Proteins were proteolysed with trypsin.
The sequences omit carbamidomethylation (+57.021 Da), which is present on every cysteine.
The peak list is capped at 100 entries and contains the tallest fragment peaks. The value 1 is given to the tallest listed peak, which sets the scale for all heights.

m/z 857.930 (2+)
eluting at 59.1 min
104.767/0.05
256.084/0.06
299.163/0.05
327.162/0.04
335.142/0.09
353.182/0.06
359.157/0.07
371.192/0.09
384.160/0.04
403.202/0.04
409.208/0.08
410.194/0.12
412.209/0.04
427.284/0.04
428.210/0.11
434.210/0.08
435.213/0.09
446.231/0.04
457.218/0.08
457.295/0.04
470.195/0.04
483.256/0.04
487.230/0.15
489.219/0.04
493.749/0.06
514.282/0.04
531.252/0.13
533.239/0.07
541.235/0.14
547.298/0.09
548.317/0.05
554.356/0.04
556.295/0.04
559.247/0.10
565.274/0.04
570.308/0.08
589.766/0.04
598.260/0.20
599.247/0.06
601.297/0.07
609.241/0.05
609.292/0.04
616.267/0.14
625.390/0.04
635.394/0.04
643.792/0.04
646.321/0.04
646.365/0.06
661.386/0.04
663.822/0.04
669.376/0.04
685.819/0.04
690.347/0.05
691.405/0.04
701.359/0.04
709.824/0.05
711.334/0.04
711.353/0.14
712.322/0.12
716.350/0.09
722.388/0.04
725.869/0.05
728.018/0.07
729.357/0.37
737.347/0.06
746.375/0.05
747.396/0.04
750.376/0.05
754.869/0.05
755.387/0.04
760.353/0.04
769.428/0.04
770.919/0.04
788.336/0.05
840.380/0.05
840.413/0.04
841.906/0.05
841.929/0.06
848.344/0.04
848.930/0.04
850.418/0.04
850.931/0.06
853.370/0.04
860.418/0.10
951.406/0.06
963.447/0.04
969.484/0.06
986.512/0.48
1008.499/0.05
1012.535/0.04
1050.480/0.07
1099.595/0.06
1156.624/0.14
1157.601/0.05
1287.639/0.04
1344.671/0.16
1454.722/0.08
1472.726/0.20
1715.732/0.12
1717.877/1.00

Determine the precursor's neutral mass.
Using (m/z − 1.00728) × 2, the mass is 1713.845 Da.

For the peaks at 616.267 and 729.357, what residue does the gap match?
That is a gap of 113.090, so it matches leucine or isoleucine (L/I) (residue mass 113.084).

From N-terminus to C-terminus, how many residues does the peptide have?
The peptide is 15 residues long.

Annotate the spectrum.
335.142 y(2)
353.182 b(3)-H2O
371.192 b(3)
410.194 b(4)-H2O
428.210 b(4)
434.210 y(3)
493.749 y(8)^2
531.252 a(5)
541.235 b(5)-H2O
547.298 y(4)
559.247 b(5)
570.308 y(10)-NH3^2
598.260 b(6)-H2O
599.247 b(6)-NH3
616.267 b(6)
646.365 y(5)
663.822 y(12)-H2O^2
701.359 a(7)
711.353 b(7)-H2O
712.322 b(7)-NH3
729.357 b(7)
840.380 b(8)-NH3
848.930 prec-H2O^2
969.484 y(8)-NH3
986.512 y(8)
1099.595 y(9)
1156.624 y(10)
1287.639 y(11)
1344.671 y(12)
1454.722 y(13)-H2O
1472.726 y(13)

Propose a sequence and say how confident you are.
ELQGMGIQPDVLVCR, 95%